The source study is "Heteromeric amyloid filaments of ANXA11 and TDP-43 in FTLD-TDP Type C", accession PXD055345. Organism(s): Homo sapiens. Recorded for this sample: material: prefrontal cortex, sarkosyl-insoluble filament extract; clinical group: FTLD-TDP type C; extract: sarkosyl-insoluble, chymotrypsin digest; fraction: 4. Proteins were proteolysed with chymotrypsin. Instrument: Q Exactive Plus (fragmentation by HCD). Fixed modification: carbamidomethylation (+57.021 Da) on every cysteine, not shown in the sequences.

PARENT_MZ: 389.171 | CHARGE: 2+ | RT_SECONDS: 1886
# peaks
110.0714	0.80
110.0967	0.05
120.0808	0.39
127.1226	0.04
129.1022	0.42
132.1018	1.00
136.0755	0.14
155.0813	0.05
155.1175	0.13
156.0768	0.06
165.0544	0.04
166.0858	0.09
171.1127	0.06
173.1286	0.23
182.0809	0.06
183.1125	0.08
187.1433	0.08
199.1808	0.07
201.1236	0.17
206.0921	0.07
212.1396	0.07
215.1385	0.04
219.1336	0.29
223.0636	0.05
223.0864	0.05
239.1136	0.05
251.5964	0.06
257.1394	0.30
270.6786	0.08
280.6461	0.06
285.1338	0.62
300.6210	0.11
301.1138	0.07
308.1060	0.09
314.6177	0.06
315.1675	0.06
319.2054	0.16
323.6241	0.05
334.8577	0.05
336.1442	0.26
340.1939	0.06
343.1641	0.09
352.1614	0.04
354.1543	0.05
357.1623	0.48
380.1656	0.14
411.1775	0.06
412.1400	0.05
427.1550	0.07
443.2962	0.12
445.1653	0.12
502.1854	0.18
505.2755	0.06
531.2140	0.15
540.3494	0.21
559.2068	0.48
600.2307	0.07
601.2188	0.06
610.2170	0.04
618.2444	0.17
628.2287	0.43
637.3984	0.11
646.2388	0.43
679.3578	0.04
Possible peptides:
1. HFCGGSL	very strong, 99%
Modifications: only the fixed ones
Formula: C33H48N10O10S
Theoretical neutral mass: 776.3276 Da
Intensity explained: 59%
Cleavages seen: 5 of 6
Observed mass: 776.327 Da
Order taken from the database: H1-F2
Ions assigned: 132.10 = y1 | 219.13 = y2 | 285.13 = b2 | 445.17 = b3 | 502.19 = b4 | 251.60 = b4++ | 559.21 = b5 | 646.24 = b6 | 323.62 = b6++ | 201.12 = y2-H2O | 315.17 = y4-H2O | 427.16 = b3-H2O | 628.23 = b6-H2O | 314.62 = b6-H2O++ | 257.14 = a2 | 531.21 = a5 | 618.24 = a6 | 380.17 = precursor-H2O++ | 308.11 = int. FC | 110.07 = imm(H) | 120.08 = imm(F)